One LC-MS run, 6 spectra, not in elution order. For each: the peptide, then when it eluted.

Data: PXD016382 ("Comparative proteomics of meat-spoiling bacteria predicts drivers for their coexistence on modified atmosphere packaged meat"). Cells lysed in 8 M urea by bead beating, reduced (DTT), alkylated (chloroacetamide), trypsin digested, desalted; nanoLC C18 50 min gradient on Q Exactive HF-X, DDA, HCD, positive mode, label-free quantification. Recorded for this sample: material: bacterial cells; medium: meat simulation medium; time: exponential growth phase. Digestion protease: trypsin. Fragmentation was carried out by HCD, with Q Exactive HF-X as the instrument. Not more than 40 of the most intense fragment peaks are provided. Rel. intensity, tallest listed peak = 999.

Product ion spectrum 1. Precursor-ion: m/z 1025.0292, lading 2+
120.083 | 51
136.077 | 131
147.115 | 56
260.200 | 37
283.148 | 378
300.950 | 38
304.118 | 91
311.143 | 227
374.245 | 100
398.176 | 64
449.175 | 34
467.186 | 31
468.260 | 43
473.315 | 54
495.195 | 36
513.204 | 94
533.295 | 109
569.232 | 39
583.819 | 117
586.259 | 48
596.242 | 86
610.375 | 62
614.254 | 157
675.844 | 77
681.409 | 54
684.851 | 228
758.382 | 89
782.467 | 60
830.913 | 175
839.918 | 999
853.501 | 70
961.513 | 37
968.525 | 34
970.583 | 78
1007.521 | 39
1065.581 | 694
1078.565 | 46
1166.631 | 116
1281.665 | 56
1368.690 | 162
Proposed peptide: LEKYFSDTPDATAHVNLK, 99%
Interpreted peaks:
120.083  Imm-F
136.077  Imm-Y
147.115  y1
260.200  y2
283.148  internal-YF-CO
304.118  internal-SDT
311.143  internal-YF
374.245  y3
398.176  internal-YFS
473.315  y4
513.204  internal-YFSD
533.295  y10++
583.819  y11++
610.375  y5
675.844  y13-H2O++
681.409  y6
684.851  y13++
758.382  y14++
782.467  y7
830.913  y15-H2O++
839.918  y15++
853.501  y8
968.525  y9
1065.581  y10
1166.631  y11
1281.665  y12
1368.690  y13
Retention time: 39.4 min

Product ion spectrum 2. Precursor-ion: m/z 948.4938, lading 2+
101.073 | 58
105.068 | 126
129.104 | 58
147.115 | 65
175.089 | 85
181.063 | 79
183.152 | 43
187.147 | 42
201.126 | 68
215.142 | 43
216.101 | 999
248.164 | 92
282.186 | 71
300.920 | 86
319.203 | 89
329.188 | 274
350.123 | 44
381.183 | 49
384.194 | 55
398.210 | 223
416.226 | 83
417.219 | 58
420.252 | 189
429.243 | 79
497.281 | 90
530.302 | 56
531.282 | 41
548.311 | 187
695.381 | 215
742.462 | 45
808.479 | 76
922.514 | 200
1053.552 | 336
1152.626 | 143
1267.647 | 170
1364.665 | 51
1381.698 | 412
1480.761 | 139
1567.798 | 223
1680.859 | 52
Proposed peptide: SQLSVNDVMNLFQTATK, 99%
Interpreted peaks:
101.073  Imm-Q
129.104  y1-H2O
147.115  y1
201.126  internal-LS
216.101  b2
248.164  y2
319.203  y3
329.188  b3
398.210  b4-H2O
420.252  y4
497.281  b5-H2O
530.302  y5-H2O
531.282  y5-NH3
548.311  y5
695.381  y6
922.514  y8
1053.552  y9
1152.626  y10
1267.647  y11
1364.665  y12-NH3
1381.698  y12
1480.761  y13
1567.798  y14
Retention time: 63.5 min

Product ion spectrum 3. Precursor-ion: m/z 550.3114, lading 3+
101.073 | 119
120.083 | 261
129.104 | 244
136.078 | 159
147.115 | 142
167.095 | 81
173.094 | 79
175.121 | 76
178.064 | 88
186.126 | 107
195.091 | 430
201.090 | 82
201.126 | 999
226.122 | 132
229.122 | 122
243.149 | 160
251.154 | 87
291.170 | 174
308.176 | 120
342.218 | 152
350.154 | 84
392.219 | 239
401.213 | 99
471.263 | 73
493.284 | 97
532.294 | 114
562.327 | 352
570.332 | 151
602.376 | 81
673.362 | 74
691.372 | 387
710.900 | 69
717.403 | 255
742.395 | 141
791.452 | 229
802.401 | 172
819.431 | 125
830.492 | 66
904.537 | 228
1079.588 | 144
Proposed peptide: DINKVFLQEGLTGSK, 99%
Interpreted peaks:
101.073  Imm-Q
120.083  Imm-F
129.104  y1-H2O
147.115  y1
201.126  a2
229.122  b2
243.149  internal-NK
291.170  y3
342.218  internal-NKV
392.219  y4
401.213  y8-H2O++
471.263  b4
562.327  y6
570.332  b5
673.362  y7-H2O
691.372  y7
710.900  y13++
717.403  b6
802.401  y8-NH3
819.431  y8
830.492  b7
1079.588  y10
Retention time: 48.2 min

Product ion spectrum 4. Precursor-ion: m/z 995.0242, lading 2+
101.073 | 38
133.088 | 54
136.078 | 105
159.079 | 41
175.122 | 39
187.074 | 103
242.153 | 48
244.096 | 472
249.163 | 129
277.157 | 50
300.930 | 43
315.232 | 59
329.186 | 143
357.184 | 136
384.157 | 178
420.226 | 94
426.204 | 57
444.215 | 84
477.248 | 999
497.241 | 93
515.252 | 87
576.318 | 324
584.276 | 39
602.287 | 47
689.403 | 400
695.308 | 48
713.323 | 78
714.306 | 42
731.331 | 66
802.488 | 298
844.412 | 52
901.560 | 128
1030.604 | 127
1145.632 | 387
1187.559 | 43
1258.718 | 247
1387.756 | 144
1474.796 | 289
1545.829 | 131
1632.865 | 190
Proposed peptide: DAGLSASEIDEVILVGGSTR, 99%
Interpreted peaks:
159.079  a2
175.122  y1
187.074  b2
242.153  internal-AGL
244.096  b3
329.186  a4
357.184  b4
420.226  y4
426.204  b5-H2O
444.215  b5
477.248  y5
497.241  b6-H2O
515.252  b6
576.318  y6
584.276  b7-H2O
602.287  b7
689.403  y7
713.323  b8-H2O
731.331  b8
802.488  y8
844.412  b9
901.560  y9
1030.604  y10
1145.632  y11
1187.559  b12
1258.718  y12
1387.756  y13
1474.796  y14
1545.829  y15
1632.865  y16
Retention time: 59.4 min

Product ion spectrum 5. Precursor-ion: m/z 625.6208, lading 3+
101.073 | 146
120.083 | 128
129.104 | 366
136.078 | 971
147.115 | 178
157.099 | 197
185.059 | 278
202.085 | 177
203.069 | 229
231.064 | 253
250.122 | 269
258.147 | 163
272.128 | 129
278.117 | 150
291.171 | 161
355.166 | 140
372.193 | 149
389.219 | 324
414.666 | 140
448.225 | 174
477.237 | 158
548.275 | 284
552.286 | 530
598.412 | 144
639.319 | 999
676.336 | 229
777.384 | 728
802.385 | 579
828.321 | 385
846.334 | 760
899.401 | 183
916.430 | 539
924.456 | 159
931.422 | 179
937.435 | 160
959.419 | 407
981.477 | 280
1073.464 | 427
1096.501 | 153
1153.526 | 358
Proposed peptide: DDQDRESINYSYNQK, 99%
Interpreted peaks:
101.073  Imm-Q
129.104  y1-H2O
136.078  Imm-Y
147.115  y1
203.069  a2
231.064  b2
250.122  internal-NY-CO
258.147  y2-NH3
278.117  internal-NY
372.193  y3-NH3
389.219  y3
414.666  b7-H2O++
552.286  y4
639.319  y5
802.385  y6
828.321  b7-H2O
846.334  b7
899.401  y7-NH3
916.430  y7
931.422  a8
959.419  b8
1073.464  b9
Retention time: 32.0 min

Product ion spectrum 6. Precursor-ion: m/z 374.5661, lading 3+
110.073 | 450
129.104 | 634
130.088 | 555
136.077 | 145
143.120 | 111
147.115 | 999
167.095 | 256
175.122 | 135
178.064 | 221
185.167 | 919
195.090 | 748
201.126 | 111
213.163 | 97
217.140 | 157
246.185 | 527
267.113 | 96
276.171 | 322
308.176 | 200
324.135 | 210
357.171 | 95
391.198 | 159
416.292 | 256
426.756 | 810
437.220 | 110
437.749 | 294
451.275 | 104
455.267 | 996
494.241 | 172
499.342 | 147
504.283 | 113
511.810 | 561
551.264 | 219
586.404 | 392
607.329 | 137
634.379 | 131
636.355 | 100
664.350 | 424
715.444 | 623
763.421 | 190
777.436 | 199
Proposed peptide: VIGHEGIGIVK, 99%
Interpreted peaks:
110.073  Imm-H
129.104  y1-H2O
130.088  y1-NH3
147.115  y1
167.095  internal-GH-CO
185.167  a2
195.090  internal-GH
213.163  b2
246.185  y2
267.113  internal-HE
308.176  internal-IGH
324.135  internal-GHE
416.292  y4
426.756  y8++
437.220  internal-IGHE
455.267  y9++
511.810  y10++
586.404  y6
715.444  y7
763.421  b8
Retention time: 36.2 min